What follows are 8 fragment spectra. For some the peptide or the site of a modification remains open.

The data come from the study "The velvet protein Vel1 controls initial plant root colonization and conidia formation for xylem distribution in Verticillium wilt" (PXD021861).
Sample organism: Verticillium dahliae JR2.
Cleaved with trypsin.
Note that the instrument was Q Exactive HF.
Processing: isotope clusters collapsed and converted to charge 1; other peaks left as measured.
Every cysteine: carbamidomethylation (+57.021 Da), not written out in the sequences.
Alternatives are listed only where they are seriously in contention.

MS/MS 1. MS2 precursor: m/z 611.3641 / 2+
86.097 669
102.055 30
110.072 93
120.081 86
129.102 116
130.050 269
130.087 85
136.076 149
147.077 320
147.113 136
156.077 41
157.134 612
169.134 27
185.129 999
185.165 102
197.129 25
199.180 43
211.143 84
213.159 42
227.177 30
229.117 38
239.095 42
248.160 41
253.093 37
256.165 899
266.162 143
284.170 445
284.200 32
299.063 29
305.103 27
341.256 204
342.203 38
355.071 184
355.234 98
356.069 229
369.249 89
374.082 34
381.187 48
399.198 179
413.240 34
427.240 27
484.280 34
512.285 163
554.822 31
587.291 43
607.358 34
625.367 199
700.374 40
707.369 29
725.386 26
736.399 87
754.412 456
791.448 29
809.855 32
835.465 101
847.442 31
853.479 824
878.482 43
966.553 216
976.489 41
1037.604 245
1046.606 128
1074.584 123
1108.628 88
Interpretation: LAAIVEIIDHK
Confidence: 0.99
Mods: none; Molecular formula: C56H96N14O16; Protein match: Large ribosomal subunit protein eL14 domain-containing protein (BJF96_g8771, A0A2J8E1S0); Species: Verticillium dahliae
Fragment assignments: 86.097 [immonium L/I], 102.055 [immonium E], 110.072 [immonium H], 129.102 [y_1-H2O], 130.087 [y_1-NH3], 147.113 [y_1], 157.134 [a_2], 185.129 [b_2], 185.165 [int IV-CO], 199.180 [int II-CO], 213.159 [int IV], 227.177 [int II], 229.117 [int VE], 253.093 [int DH], 256.165 [b_3], 266.162 [y_2-H2O], 284.170 [y_2], 341.256 [a_4], 342.203 [int IVE], 355.234 [int AAIV], 369.249 [b_4], 381.187 [y_3-H2O], 399.198 [y_3], 413.240 [int AIVE], 427.240 [y_7++], 512.285 [y_4], 554.822 [y_10++], 607.358 [y_5-H2O], 625.367 [y_5], 736.399 [y_6-H2O], 754.412 [y_6], 835.465 [y_7-H2O], 853.479 [y_7], 966.553 [y_8], 1037.604 [y_9], 1108.628 [y_10]

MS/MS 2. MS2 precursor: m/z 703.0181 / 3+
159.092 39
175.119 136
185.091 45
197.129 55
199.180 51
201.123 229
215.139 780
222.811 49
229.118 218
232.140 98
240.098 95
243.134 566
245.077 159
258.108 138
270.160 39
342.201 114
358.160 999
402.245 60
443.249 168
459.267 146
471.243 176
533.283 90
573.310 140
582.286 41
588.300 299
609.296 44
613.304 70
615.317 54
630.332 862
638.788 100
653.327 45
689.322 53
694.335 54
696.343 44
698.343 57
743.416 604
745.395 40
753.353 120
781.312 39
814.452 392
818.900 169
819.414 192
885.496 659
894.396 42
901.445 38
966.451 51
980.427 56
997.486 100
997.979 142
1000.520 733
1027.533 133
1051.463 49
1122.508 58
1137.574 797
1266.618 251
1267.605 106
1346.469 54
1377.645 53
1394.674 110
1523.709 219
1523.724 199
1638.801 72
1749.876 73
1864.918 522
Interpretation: IEDIIEQEHDAALGNGGLGR
Confidence: 0.99
Mods: none; Molecular formula: C88H143N27O33
Fragment assignments: 175.119 [y_1], 201.123 [int DI-CO], 215.139 [a_2], 229.118 [int DI], 232.140 [y_2], 240.098 [int EQ-H2O], 243.134 [b_2], 245.077 [int ED], 258.108 [int EQ], 342.201 [int DII], 358.160 [b_3], 402.245 [y_4], 443.249 [y_10++], 459.267 [y_5], 471.243 [b_4], 573.310 [y_6], 613.304 [y_7-NH3], 630.332 [y_7], 638.788 [b_11-NH3++], 689.322 [y_14-NH3++], 743.416 [y_8], 753.353 [y_15-H2O++], 814.452 [y_9], 818.900 [y_16++], 885.496 [y_10], 997.486 [y_19++], 997.979 [y_19++ isotope], 1000.520 [y_11], 1137.574 [y_12], 1266.618 [y_13], 1377.645 [y_14-NH3], 1394.674 [y_14], 1523.724 [y_15], 1749.876 [y_17], 1864.918 [y_18]

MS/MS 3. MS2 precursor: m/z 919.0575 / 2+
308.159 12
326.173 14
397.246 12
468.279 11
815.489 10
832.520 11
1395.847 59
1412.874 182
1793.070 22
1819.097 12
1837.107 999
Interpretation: (pyro)-QTLVPGTVLILLAGRFR
Confidence: 0.60
Other contenders: anything else (prob. 0.40)
Fragment assignments: 308.159 [b_3-H2O], 326.173 [b_3], 468.279 [int PGTVL], 815.489 [y_7-NH3], 832.520 [y_7], 1395.847 [y_13-NH3], 1412.874 [y_13], 1837.107 [precursor]

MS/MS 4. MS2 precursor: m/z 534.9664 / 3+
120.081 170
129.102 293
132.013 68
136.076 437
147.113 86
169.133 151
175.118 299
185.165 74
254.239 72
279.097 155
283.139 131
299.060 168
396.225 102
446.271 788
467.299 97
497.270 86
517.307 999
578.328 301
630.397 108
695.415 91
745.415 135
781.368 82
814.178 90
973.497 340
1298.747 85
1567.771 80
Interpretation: VPANLTVYDIAGLTR
Confidence: 0.90
Mods: none; Molecular formula: C72H119N19O22; Protein match: Obg-like ATPase 1 (BJF96_g7614, A0A2J8BWH0); Species: Verticillium dahliae
Fragment assignments: 136.076 [immonium Y], 169.133 [a_2], 175.118 [y_1], 279.097 [int YD], 283.139 [int PAN], 396.225 [int PANL], 446.271 [y_4], 497.270 [int PANLT], 517.307 [y_5], 578.328 [b_6-H2O], 630.397 [y_6], 745.415 [y_7], 973.497 [b_9]

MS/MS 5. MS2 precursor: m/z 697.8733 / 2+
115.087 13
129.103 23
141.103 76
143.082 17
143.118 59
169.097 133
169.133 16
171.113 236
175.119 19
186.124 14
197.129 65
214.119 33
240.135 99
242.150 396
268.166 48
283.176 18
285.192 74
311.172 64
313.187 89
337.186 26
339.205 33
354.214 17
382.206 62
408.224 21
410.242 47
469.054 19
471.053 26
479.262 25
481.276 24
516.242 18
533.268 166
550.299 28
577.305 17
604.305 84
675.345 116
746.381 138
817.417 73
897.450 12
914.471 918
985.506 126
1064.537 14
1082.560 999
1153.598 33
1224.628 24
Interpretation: VAAAPAPAAAAPSSSR
Confidence: 0.99
Mods: none; Molecular formula: C59H99N19O20
Fragment assignments: 115.087 [int AA-CO], 141.103 [int AP-CO], 143.082 [int AA], 143.118 [a_2], 169.097 [int AP], 171.113 [b_2], 175.119 [y_1], 214.119 [int AAA], 240.135 [int AAP], 242.150 [b_3], 285.192 [a_4], 311.172 [int AAAP], 313.187 [b_4], 337.186 [int APAP], 382.206 [int PAAAA], 408.224 [int PAPAA], 410.242 [b_5], 479.262 [int PAPAAA], 481.276 [b_6], 516.242 [y_5-NH3], 533.268 [y_5], 577.305 [y_13++], 604.305 [y_6], 675.345 [y_7], 746.381 [y_8], 817.417 [y_9], 897.450 [y_10-NH3], 914.471 [y_10], 985.506 [y_11], 1082.560 [y_12], 1153.598 [y_13], 1224.628 [y_14]

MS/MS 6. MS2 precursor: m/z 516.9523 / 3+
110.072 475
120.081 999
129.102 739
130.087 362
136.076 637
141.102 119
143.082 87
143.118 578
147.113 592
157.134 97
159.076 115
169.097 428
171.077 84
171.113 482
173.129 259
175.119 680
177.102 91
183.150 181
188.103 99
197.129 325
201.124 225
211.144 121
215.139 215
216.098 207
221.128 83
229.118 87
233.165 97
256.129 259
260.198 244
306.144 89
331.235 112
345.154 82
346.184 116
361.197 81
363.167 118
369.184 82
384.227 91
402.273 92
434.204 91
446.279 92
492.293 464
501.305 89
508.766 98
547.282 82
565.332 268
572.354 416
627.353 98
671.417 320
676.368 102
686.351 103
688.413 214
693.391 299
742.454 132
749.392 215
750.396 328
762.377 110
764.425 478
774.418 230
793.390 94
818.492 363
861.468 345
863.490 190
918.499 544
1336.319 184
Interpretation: VAISGSGNVAQYAALK
Confidence: 0.99
Mods: none; Molecular formula: C68H113N19O22; Protein match: Glutamate dehydrogenase (BJF96_g5908, A0A2J8CWT2); Species: Verticillium dahliae
Fragment assignments: 129.102 [y_1-H2O], 130.087 [y_1-NH3], 136.076 [immonium Y], 143.118 [a_2], 147.113 [y_1], 171.113 [b_2], 260.198 [y_2], 306.144 [int YAA], 331.235 [y_3], 363.167 [int AQY], 402.273 [y_4], 434.204 [int AQYA], 565.332 [y_5], 676.368 [y_6-NH3], 686.351 [b_8], 693.391 [y_6], 764.425 [y_7], 863.490 [y_8]

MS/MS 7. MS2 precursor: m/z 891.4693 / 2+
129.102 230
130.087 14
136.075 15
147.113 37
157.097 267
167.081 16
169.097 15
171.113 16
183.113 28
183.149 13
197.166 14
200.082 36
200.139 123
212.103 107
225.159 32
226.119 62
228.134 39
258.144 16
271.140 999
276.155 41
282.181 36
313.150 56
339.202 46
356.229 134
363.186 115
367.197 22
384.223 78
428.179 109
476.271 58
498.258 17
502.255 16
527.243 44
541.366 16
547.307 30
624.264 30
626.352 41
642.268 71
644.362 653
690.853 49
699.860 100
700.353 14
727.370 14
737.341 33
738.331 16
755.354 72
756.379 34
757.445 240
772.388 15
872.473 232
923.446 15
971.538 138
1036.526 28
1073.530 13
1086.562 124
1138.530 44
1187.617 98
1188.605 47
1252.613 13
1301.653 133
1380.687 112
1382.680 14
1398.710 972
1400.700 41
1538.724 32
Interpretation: GVNLPNTDVDLPALSEK
Confidence: 0.99
Mods: none; Molecular formula: C77H128N20O28; Protein match: Pyruvate kinase (BJF96_g1219, A0A2J8CF38); Species: Verticillium dahliae
Fragment assignments: 129.102 [a_2], 130.087 [y_1-NH3], 147.113 [y_1], 157.097 [b_2], 169.097 [int PA], 200.139 [int NL-CO], 212.103 [int PN], 228.134 [int NL], 258.144 [y_2-H2O], 271.140 [b_3], 276.155 [y_2], 282.181 [int LPA], 313.150 [int PNT], 356.229 [a_4], 363.186 [y_3], 367.197 [b_4-NH3], 384.223 [b_4], 428.179 [int PNTD], 476.271 [y_4], 498.258 [int PALSE], 527.243 [int PNTDV], 547.307 [y_5], 626.352 [y_6-H2O], 642.268 [int PNTDVD], 644.362 [y_6], 690.853 [y_13-H2O++], 699.860 [y_13++], 757.445 [y_7], 872.473 [y_8], 971.538 [y_9], 1086.562 [y_10], 1187.617 [y_11], 1301.653 [y_12], 1380.687 [y_13-H2O], 1398.710 [y_13]

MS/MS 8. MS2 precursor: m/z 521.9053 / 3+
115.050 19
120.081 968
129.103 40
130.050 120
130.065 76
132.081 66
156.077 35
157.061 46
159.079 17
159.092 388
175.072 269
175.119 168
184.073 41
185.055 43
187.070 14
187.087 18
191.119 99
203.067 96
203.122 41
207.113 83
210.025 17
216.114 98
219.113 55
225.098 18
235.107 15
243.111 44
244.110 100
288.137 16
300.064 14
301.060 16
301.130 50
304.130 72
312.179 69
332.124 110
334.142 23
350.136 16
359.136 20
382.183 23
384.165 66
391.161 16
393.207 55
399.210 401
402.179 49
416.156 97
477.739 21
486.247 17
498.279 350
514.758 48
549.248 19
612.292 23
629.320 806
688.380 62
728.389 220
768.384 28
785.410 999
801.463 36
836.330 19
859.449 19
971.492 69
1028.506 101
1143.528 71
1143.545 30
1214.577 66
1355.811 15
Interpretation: DSFADGWGVMVSHR
Confidence: 0.99
Mods: none; Molecular formula: C68H98N20O21S; Protein match: Enolase (BJF96_g7533, A0A2J8FR21); Species: Verticillium dahliae
Fragment assignments: 120.081 [immonium F], 159.092 [immonium W], 175.072 [a_2], 175.119 [y_1], 185.055 [b_2-H2O], 187.070 [int AD], 191.119 [int FA-CO], 203.067 [b_2], 207.113 [int SF-CO], 216.114 [int GW-CO], 219.113 [int FA], 225.098 [int SH], 235.107 [int SF], 244.110 [int GW], 288.137 [int GVM], 301.130 [int GWG], 312.179 [y_2], 332.124 [b_3-H2O], 334.142 [int FAD], 350.136 [b_3], 359.136 [int DGW], 382.183 [y_3-NH3], 391.161 [int FADG], 393.207 [y_7++], 399.210 [y_3], 416.156 [int DGWG], 477.739 [y_8-NH3++], 486.247 [y_8++], 498.279 [y_4], 514.758 [y_9++], 612.292 [y_5-NH3], 629.320 [y_5], 728.389 [y_6], 768.384 [y_7-NH3], 785.410 [y_7], 836.330 [b_8], 971.492 [y_8], 1028.506 [y_9], 1143.528 [y_10], 1214.577 [y_11]